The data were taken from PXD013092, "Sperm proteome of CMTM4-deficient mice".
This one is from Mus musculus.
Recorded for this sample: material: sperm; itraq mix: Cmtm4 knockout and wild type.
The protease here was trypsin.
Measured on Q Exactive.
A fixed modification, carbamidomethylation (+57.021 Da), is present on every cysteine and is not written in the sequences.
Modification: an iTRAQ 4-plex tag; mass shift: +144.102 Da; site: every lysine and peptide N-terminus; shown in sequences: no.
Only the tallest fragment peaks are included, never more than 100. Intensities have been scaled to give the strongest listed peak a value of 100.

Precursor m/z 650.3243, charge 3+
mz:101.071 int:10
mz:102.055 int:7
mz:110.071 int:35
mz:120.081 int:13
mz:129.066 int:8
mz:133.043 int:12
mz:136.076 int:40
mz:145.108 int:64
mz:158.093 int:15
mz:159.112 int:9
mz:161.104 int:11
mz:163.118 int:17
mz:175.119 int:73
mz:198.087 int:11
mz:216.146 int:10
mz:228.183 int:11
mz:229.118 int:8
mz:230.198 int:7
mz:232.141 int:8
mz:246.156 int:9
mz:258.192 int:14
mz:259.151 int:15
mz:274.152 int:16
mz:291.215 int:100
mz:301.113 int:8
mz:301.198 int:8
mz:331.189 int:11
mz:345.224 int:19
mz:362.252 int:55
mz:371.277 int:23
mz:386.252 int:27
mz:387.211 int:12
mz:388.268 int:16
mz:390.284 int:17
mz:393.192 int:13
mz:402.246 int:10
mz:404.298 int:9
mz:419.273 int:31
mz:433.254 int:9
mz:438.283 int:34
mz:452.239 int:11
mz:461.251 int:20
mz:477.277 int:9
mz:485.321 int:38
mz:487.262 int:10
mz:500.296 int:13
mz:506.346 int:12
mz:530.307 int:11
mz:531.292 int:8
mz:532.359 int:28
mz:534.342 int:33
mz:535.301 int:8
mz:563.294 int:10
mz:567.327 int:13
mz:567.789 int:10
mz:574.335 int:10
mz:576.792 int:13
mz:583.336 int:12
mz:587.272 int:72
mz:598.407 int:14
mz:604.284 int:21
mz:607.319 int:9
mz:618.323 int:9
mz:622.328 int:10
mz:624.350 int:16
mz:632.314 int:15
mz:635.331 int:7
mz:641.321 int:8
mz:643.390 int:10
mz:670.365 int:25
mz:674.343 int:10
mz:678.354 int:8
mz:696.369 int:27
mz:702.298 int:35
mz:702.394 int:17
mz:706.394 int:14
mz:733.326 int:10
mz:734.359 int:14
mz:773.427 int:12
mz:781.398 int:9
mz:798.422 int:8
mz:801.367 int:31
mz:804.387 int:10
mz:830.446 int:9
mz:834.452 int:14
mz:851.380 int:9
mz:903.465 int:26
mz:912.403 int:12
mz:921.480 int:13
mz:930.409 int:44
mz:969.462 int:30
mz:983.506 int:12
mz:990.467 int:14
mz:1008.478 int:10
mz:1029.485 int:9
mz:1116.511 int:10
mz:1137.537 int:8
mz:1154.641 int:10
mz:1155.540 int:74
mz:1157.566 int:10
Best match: ILYNGQSVEVDGHSMR
Posterior probability: 99%
Chemical formula: C80[13C]3H133N24[15N]O27S; Calculated monoisotopic mass: 1947.9594 Da; Share of listed intensity explained: 32%; Backbone bonds with an ion: 11 of 15
Marked peaks:
175.12 → y1
393.19 → y3
587.27 → y5
702.30 → y6
801.37 → y7
930.41 → y8
1029.49 → y9
1116.51 → y10
258.19 → b1
371.28 → b2
534.34 → b3
158.09 → y1-NH3
912.40 → y8-H2O
903.47 → b7-NH3
230.20 → a1
506.35 → a3
101.07 → Imm-Q
102.06 → Imm-E
110.07 → Imm-H
136.08 → Imm-Y
145.11 → whole tag